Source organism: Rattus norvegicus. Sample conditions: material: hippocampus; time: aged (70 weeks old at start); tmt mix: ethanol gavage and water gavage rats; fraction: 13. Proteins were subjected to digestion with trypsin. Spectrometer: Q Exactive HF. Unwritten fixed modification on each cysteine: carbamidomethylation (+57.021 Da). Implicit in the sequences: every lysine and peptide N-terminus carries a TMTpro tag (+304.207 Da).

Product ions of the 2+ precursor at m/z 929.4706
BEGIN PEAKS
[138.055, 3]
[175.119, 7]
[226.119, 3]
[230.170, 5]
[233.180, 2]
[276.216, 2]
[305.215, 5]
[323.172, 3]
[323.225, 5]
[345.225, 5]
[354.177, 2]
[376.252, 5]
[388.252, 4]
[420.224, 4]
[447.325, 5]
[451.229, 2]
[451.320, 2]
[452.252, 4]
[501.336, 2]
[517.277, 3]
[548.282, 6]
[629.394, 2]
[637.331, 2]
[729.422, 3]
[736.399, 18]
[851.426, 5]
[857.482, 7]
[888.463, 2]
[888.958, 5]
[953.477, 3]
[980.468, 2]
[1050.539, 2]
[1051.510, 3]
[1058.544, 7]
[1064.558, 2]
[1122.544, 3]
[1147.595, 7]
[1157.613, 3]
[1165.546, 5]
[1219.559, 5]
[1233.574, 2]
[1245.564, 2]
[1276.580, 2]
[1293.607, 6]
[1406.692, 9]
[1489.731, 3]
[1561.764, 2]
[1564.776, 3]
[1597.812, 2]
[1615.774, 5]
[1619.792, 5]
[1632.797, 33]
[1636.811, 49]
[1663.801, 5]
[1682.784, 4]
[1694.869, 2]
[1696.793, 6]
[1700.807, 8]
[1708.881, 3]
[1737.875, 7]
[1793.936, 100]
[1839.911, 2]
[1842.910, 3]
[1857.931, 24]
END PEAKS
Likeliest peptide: M[+15.9949]IQNAEDVYEAVR
Match confidence: very strong
Alternative assignments: none found
Mods: oxidation on M1
Chemical formula: C73[13C]7H129N19[15N]2O27S
Calculated monoisotopic mass: 1856.9263 Da
Mass error: +0.2 ppm
Intensity explained: 25%
Bonds covered: 10 of 12
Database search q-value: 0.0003
Organism: Rattus norvegicus
Observed mass: 1856.927 Da
Order taken from the database: Y9-E10, A11-V12
Fragment ions: 175.12 y1, 305.22 cleaved tag, 345.23 y3, 452.25 b1, 501.34 b2-CH4SO, 629.39 b3-CH4SO, 637.33 y5, 736.40 y6, 851.43 y7, 980.47 y8, 1051.51 y9, 1058.54 b7-CH4SO, 1122.54 b7, 1157.61 b8-CH4SO, 1165.55 y10, 1276.58 y11-NH3, 1293.61 y11, 1406.69 y12, 1857.93 parent